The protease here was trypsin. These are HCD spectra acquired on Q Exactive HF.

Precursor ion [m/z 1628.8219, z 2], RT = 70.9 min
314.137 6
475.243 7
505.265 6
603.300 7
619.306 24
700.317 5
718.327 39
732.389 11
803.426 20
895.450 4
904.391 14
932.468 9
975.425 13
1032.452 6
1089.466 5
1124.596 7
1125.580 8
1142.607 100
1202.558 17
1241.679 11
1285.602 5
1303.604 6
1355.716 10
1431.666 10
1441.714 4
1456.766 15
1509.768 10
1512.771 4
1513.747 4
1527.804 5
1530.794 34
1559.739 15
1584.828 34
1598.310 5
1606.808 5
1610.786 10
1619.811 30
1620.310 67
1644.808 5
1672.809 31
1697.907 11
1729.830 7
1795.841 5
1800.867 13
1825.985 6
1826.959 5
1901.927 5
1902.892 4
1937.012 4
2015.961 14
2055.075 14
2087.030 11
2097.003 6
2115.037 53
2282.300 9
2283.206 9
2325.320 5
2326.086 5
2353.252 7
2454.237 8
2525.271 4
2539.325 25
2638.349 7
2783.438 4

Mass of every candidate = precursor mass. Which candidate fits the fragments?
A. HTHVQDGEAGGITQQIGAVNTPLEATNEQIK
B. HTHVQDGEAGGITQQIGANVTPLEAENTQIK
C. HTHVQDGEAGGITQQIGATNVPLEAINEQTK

Candidate C: HTHVQDGEAGGITQQIGATNVPLEAINEQTK.

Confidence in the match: near certain, 99%
Peak labels: [(475.243, "b4"), (505.265, "y4"), (603.300, "b5"), (619.306, "y5"), (700.317, "b6-18"), (718.327, "b6"), (732.389, "y6"), (803.426, "y7"), (904.391, "b8"), (932.468, "y8"), (975.425, "b9"), (1032.452, "b10"), (1089.466, "b11"), (1124.596, "y10-18"), (1125.580, "y10-17"), (1142.607, "y10"), (1202.558, "b12"), (1241.679, "y11"), (1285.602, "b13-18"), (1303.604, "b13"), (1355.716, "y12"), (1431.666, "b14"), (1456.766, "y13"), (1509.768, "y29^2+"), (1527.804, "y14"), (1559.739, "b15"), (1584.828, "y15"), (1619.811, "p-18^2+"), (1620.310, "p-17^2+"), (1644.808, "a16"), (1672.809, "b16"), (1697.907, "y16"), (1729.830, "b17"), (1800.867, "b18"), (1825.985, "y17"), (1901.927, "b19"), (1937.012, "y18-17"), (2015.961, "b20"), (2055.075, "y19"), (2087.030, "a21"), (2097.003, "b21-18"), (2115.037, "b21"), (2353.252, "y23"), (2454.237, "b24"), (2525.271, "b25"), (2539.325, "y25"), (2638.349, "b26")]